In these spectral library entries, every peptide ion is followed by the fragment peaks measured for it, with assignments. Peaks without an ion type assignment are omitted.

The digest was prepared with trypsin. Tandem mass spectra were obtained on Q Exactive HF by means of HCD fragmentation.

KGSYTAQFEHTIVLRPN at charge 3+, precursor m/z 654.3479
186.124	12	b2
230.114	21	y2
386.214	14	y3
466.277	16	y8-H2O++
475.282	19	y8++
499.299	22	y4
575.271	33	b10++
598.368	62	y5
616.789	20	b11-H2O++
625.796	23	b11++
648.343	63	parent-H2O+++
648.674	100	parent-NH3+++
694.425	10	y6-NH3
711.451	60	y6
736.361	13	b7
795.474	13	y7-NH3
812.498	77	y7
844.940	10	y14++
888.457	12	y15++
907.965	12	y16-H2O++
908.459	23	y16-NH3++
916.969	40	y16++
949.558	26	y8
1012.473	41	b9
1078.599	10	y9
Conf.: 99%

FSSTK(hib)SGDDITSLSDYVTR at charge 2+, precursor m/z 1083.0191
175.119	14	y1
201.123	14	int(SL)
235.108	8	b2
276.167	17	y2
316.187	9	int(TK(hib))
375.235	14	y3
405.177	11	b4-H2O
538.299	25	y4
619.310	12	b5-H2O
653.326	15	y5
740.358	53	y6
853.443	19	y7
940.474	42	y8
1041.522	74	y9
1154.608	20	y10
1269.630	21	y11
1384.656	15	y12
1441.683	59	y13
1528.714	100	y14
1742.849	14	y15
Conf.: 90%

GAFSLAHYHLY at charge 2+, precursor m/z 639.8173
182.081	26	y1
235.107	29	int(FS)
251.150	30	int(HL)
273.134	42	int(HY-CO)
276.134	48	b3
295.165	69	y2
301.129	75	int(HY)
345.155	34	b4-H2O
363.166	38	b4
414.215	24	y3-H2O
432.224	63	y3
485.251	22	int(LAHY)
492.738	100	b9++
502.253	26	y8++
509.225	22	int(AHYH)
549.280	35	b10++
575.787	33	y9++
595.285	39	y4
684.347	24	b7
732.346	65	y5
803.383	100	y6
847.408	34	b8
916.468	40	y7
956.472	23	a9
984.469	90	b9
1003.500	79	y8
Conf.: 99%